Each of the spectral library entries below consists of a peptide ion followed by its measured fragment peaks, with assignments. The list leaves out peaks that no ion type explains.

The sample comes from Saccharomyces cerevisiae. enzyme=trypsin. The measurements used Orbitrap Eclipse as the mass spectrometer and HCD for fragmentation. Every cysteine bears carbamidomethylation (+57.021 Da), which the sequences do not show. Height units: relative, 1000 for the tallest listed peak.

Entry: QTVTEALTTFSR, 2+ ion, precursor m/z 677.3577
120.081=138 [imm. F]
175.119=376 [y1]
202.119=103 [a2]
212.104=307 [b2-H2O]
213.088=123 [b2-NH3]
230.114=196 [b2]
311.172=223 [b3-H2O]
413.206=136 [b4-NH3]
510.268=166 [y4]
611.316=492 [y5]
668.350=766 [precursor-H2O++]
724.400=416 [y6]
777.427=163 [y7-H2O]
924.480=523 [y8]
1025.527=1000 [y9]
1124.595=598 [y10]
1225.641=116 [y11]
Probability: 0.99

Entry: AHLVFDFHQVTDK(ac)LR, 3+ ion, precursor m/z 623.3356
175.119=168 [y1]
181.109=198 [a2]
185.165=82 [internal-LV-CO]
209.104=1000 [b2]
213.161=63 [internal-LV]
251.151=67 [internal-HL]
285.136=121 [internal-FH]
322.188=432 [b3]
421.257=93 [b4]
458.310=172 [y3]
519.790=191 [y8++]
548.274=88 [b9++]
573.339=58 [y4]
584.812=62 [y9-NH3++]
593.324=259 [y9++]
599.655=118 [y14+++]
599.989=154 [y14+++ 13C]
650.838=97 [y10++]
665.339=78 [b6-H2O]
674.385=474 [y5]
683.352=131 [b6]
724.372=276 [y11++]
765.395=59 [y12-NH3++]
765.895=68 [y12-NH3++ 13C]
773.453=543 [y6]
773.906=316 [y12++]
830.446=532 [y13++]
883.499=69 [y7-H2O]
884.488=163 [y7-NH3]
901.512=564 [y7]
1038.571=175 [y8]
1185.638=63 [y9]
1447.733=72 [y11]
Probability: 0.99

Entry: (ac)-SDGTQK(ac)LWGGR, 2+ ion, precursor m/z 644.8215
126.092=206 [imm. K(ac)-NH3]
175.120=158 [y1]
227.068=193 [b2-H2O]
232.142=123 [y2]
289.163=776 [y3]
302.100=164 [b3]
385.137=161 [b4-H2O]
403.148=120 [b4]
475.243=1000 [y4]
513.196=155 [b5-H2O]
513.780=87 [y9-H2O++]
588.328=780 [y5]
683.302=186 [b6-H2O]
701.313=280 [b6]
758.433=694 [y6]
869.467=135 [y7-NH3]
886.493=434 [y7]
987.541=127 [y8]
1044.561=84 [y9]
Probability: 0.99

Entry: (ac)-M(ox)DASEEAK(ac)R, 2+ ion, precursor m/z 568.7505
126.091=714 [imm. K(ac)-NH3]
159.076=56 [internal-AS]
175.120=349 [y1]
187.072=65 [internal-DA]
190.054=1000 [b1]
217.082=54 [internal-SE]
274.106=78 [internal-DAS]
305.081=638 [b2]
312.119=59 [b3-CH4SO]
345.225=110 [y2]
376.117=114 [b3]
416.263=213 [y3]
545.306=333 [y4]
656.338=72 [y5-H2O]
674.348=251 [y5]
743.374=72 [y6-H2O]
761.380=859 [y6]
832.416=424 [y7]
929.437=134 [y8-H2O]
947.444=989 [y8]
Probability: 0.99